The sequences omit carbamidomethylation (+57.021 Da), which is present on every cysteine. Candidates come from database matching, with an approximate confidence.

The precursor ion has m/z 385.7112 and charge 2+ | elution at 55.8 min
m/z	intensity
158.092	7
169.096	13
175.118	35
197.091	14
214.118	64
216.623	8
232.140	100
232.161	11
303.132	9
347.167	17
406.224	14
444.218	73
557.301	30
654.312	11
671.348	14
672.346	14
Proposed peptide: VNLPDGR - 99%
Formula: C32H55N11O11; Calculated mass: 769.4083 Da; Explained intensity: 84%; Bonds covered: 6 of 6
Peak assignments: {"158.092": "y1-NH3", "175.118": "y1", "197.091": "b2-NH3", "214.118": "b2", "232.140": "y2", "347.167": "y3", "444.218": "y4", "557.301": "y5", "654.312": "y6-NH3", "671.348": "y6"}

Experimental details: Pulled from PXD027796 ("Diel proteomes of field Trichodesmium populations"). enzyme=trypsin. Instrument | Q Exactive HF.